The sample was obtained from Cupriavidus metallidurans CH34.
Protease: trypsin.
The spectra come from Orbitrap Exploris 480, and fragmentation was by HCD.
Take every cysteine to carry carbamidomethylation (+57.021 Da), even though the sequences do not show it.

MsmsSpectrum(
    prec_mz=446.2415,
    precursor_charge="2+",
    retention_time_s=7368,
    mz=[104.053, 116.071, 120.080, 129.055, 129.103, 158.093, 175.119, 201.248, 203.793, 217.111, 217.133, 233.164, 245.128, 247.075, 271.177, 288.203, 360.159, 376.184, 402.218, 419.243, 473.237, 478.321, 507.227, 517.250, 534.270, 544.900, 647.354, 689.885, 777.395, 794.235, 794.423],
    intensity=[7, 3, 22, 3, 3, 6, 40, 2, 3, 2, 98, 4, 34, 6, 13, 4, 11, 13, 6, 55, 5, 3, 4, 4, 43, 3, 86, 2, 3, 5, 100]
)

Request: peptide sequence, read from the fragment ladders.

The precursor appears at m/z 446.2415 with charge 2+; its neutral mass is 890.468 Da.

y series read C-terminus first; origin at water plus a proton (19.018):
y1 175.119: +156.101 = R
y2 288.203: +113.084 = L/I
y3 419.243: +131.040 = M
y4 534.270: +115.027 = D
y5 647.354: +113.084 = L/I
y6 794.423: +147.069 = F
From the end of the y ladder to the whole peptide (MH+): 97.05 = P

Beginning at a proton (1.007), read the b ions from the N-terminus:
b2 245.128: +244.121 = a gap (could be F + P, or L/I + M, in either order)
b4 473.237: +228.109 = a gap (could be D + L/I, or E + V, or M + P, in either order)
(MH+ - H2O) less the final b ion: 400.23 = a stretch of undetermined residues

Match = PFLDMLR, mass (calc.) = 890.468 Da. The mass differences alone cannot distinguish L from I.

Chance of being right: 0.99
Explained peaks:
- immonium M, 104.05
- immonium F, 120.08
- y1-NH3, 158.09
- y1, 175.12
- a2, 217.13
- b2, 245.13
- DM internal, 247.08
- y2-NH3, 271.18
- y2, 288.20
- LDM internal, 360.16
- FLD internal, 376.18
- y3-NH3, 402.22
- y3, 419.24
- b4, 473.24
- FLDM internal, 507.23
- y4, 534.27
- y5, 647.35
- y6-NH3, 777.40
- y6, 794.42